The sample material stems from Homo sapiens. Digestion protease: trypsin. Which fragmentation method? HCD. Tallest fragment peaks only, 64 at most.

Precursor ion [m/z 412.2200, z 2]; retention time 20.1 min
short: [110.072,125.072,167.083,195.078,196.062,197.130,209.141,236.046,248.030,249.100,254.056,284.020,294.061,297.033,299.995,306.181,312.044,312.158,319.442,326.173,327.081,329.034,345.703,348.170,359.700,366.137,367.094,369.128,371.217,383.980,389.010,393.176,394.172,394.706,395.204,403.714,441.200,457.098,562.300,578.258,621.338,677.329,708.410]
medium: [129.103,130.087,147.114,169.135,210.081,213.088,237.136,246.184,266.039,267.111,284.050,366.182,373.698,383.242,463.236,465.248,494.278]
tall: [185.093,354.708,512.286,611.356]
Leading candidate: DPVEHVK (confidence 0.90)
Mods: none | Formula: C36H58N10O12 | Error: +2.3 ppm | Intensity explained: 72% | Source protein: Radial spoke head 14 homolog (RSPH14, Q9UHP6) | Protein positions: 242-248 | Order not fixed by the main ion series: none
Annotated peaks: 110.07 is imm. H | 129.10 is y1-H2O | 130.09 is y1-NH3 | 147.11 is y1 | 169.14 is internal PV-CO | 185.09 is a2 | 195.08 is b2-H2O | 197.13 is internal PV | 209.14 is internal HV-CO | 213.09 is b2 | 237.14 is internal HV | 246.18 is y2 | 249.10 is internal EH-H2O | 267.11 is internal EH | 306.18 is y5++ | 312.16 is b3 | 326.17 is internal PVE | 345.70 is y6-H2O++ | 348.17 is internal VEH-H2O | 354.71 is y6++ | 366.18 is internal VEH | 383.24 is y3 | 441.20 is b4 | 463.24 is internal PVEH | 465.25 is internal VEHV | 494.28 is y4-H2O | 512.29 is y4 | 562.30 is internal PVEHV | 578.26 is b5 | 611.36 is y5 | 677.33 is b6 | 708.41 is y6